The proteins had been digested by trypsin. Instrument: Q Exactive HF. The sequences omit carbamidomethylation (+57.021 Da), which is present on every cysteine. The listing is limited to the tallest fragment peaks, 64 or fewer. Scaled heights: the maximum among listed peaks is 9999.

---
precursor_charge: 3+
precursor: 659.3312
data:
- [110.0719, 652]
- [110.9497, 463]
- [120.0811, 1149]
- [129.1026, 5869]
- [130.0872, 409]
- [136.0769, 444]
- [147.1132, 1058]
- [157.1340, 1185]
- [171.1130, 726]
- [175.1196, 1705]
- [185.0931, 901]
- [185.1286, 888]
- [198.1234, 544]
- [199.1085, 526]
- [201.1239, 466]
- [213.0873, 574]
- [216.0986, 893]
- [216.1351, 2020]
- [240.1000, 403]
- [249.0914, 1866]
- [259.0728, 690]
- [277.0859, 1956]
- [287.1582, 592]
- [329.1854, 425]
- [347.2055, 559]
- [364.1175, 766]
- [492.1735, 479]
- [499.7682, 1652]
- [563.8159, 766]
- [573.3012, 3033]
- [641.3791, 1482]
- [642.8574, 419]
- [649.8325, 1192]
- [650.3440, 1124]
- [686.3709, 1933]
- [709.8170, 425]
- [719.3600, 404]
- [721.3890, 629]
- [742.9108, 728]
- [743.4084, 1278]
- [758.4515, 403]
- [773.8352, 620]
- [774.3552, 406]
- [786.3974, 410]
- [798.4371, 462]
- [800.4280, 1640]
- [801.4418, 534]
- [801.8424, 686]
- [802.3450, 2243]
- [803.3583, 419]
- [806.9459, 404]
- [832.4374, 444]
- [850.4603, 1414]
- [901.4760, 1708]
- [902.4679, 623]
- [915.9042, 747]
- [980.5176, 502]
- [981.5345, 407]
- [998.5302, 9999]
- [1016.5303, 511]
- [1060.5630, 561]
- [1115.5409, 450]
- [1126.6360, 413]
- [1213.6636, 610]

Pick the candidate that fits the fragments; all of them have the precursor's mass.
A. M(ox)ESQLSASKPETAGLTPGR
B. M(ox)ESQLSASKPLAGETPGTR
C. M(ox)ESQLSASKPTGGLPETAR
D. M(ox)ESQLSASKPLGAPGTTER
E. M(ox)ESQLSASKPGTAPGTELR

Answer: C
Counting the matched b and y ions gives 15 for A, 15 for B, 18 for C, 16 for D and 16 for E.

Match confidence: 99%
Fragment annotation:
- y10, 998.53
- y5, 573.30
- int SK, 216.14
- b2, 277.09
- a2, 249.09
- y9, 901.48
- y1, 175.12
- y10^2, 499.77
- y8, 800.43
- y17^2, 850.46
- y7, 743.41
- int SQ, 216.10
- b3, 364.12
- y11^2, 563.82
- y15^2, 742.91
- int GL, 171.11
- b2-H2O, 259.07
- y12, 1213.66
- b2-CH4SO, 213.09
- y3, 347.21
- int SK-H2O, 198.12
- int PT, 199.11
- y10-H2O, 980.52
- b4, 492.17
- int LS, 201.12
- int SQL, 329.19
- y13^2, 642.86
- y11, 1126.64
- y16^2, 806.95